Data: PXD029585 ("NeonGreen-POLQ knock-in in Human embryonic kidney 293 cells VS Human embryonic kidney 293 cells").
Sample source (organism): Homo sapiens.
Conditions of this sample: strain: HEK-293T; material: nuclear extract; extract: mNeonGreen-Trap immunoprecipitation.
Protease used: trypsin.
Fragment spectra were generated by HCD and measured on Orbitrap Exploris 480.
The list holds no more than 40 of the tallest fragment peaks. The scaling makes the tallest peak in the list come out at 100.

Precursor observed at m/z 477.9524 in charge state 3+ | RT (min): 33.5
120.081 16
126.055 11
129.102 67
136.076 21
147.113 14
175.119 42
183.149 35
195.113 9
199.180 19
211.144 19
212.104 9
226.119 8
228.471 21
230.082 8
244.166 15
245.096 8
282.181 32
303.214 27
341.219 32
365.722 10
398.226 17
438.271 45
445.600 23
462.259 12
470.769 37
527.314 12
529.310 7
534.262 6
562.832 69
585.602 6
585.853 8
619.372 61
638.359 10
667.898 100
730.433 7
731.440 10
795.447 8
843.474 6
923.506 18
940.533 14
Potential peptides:
- PPLAIPSARPEKR - 0.99
Modifications: none; Chemical formula: C64H110N20O17; Calculated mass: 1430.8358 Da; Explained intensity: 58%; Cleavages seen: 9 of 12; Species: Homo sapiens; Termini: one end was not made by the enzyme
Matched peaks: y1 175.119, y2 303.214, y4 529.310, y7 843.474, y8 940.533, y8++ 470.769, y9++ 527.314, y10++ 562.832, y11++ 619.372, y12++ 667.898, y12+++ 445.600, b2 195.113, y8-NH3 923.506, y8-NH3++ 462.259, PL-CO internal 183.149, PL internal 211.144, PLA internal 282.181